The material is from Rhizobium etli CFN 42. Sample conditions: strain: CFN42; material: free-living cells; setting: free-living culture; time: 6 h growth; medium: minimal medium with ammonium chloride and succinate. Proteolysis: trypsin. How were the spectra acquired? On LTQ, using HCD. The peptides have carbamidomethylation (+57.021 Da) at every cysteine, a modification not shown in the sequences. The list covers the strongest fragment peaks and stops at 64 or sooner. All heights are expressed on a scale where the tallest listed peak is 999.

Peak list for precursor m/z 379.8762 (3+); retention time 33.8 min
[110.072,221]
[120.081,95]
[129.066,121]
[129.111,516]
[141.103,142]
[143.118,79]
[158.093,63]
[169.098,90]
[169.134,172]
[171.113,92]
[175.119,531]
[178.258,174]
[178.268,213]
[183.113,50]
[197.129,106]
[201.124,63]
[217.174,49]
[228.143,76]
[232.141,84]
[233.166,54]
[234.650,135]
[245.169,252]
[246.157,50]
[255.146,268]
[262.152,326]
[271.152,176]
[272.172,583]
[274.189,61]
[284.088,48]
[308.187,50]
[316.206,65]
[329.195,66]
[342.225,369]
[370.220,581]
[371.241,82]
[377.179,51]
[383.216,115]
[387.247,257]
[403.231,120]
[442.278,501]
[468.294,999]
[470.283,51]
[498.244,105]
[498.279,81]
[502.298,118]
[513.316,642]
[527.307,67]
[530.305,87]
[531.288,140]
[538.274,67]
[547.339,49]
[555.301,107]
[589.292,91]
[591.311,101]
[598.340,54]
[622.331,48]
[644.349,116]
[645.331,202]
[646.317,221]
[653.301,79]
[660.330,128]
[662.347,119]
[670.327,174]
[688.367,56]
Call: RGGVQGDPVPR (prob. 99%)
Chemical formula: C47H80N18O15; Precursor mass error: +1.5 ppm; Explained intensity: 40%; Bond coverage: 8 of 10; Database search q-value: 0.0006; Protein match: Lipoprotein protein (lppB, Q2K964); Organism: Rhizobium etli
Peak annotations: 158.093 (y1-NH3) | 175.119 (y1) | 234.650 (y4(2+)) | 255.146 (y2-NH3) | 271.152 (b3) | 272.172 (y2) | 342.225 (a4) | 370.220 (b4) | 371.241 (y3) | 468.294 (y4) | 470.283 (a5) | 498.279 (b5) | 527.307 (a6) | 538.274 (b6-NH3) | 555.301 (b6) | 622.331 (y6-H2O) | 653.301 (b7-NH3) | 670.327 (b7)